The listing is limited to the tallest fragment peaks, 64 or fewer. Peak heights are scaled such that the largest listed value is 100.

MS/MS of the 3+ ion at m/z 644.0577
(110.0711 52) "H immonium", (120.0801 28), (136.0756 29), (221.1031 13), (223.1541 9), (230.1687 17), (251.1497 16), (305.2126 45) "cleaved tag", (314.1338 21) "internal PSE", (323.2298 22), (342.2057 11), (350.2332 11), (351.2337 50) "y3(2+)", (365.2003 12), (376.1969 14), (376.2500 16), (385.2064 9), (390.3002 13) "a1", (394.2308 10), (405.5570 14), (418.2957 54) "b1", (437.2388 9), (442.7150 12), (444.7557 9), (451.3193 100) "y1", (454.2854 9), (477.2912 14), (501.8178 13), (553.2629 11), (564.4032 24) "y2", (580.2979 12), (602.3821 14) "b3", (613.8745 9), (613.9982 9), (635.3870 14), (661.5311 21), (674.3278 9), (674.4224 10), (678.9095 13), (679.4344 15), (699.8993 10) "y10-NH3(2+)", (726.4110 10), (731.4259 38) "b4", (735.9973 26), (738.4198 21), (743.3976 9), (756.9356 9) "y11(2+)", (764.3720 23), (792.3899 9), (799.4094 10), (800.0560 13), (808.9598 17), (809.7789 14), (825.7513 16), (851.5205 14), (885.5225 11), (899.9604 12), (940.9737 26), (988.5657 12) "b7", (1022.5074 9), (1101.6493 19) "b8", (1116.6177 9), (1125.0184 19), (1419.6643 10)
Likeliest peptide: [TMTpro]-LPSEVSALQHLK[TMTpro]
Est. probability: 0.99
Molecular formula: C75[13C]14H150N18[15N]4O24
Share of listed intensity explained: 40%
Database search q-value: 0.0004
Protein's organism: Homo sapiens

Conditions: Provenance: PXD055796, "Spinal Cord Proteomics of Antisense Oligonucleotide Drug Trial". The sample was prepared from Homo sapiens. Sample details: run type: fraction series; material: spinal cord tissue; extract: high-pH reversed-phase peptide fraction; fraction: 23. The digestion used trypsin. MS instrument: Orbitrap Astral | fragmentation: HCD.